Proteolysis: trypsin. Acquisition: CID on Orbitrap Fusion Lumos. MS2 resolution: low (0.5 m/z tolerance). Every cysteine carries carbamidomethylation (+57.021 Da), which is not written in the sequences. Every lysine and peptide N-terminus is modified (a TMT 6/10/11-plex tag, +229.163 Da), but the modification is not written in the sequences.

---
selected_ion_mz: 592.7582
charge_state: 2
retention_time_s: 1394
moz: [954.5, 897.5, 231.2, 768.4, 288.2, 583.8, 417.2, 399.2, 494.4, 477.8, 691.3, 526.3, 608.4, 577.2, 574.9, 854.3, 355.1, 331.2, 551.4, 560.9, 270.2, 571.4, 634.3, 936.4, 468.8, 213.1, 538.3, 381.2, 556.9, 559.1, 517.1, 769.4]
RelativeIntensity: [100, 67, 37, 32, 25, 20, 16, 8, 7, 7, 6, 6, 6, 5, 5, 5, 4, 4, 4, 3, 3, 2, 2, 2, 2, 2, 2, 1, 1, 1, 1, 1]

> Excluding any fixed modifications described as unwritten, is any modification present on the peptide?
Modifications to report: none.

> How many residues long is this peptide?
Peptide length = 9 residues.

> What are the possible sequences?
TYGGCEGPD (99%)

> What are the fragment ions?
954.5 (b(7)+); 897.5 (b(6)+); 231.2 (y(2)+); 768.4 (b(5)+); 288.2 (y(3)+); 583.8 (p-H2O++); 417.2 (y(4)+); 399.2 (y(4)-H2O+); 494.4 (b(2)+); 691.3 (y(7)+); 608.4 (b(4)+); 577.2 (y(5)+); 854.3 (y(8)+); 331.2 (b(1)+); 551.4 (b(3)+); 270.2 (y(3)-H2O+); 634.3 (y(6)+); 936.4 (b(7)-H2O+); 769.4 (b(5)+ isotope)

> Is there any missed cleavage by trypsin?
No missed sites.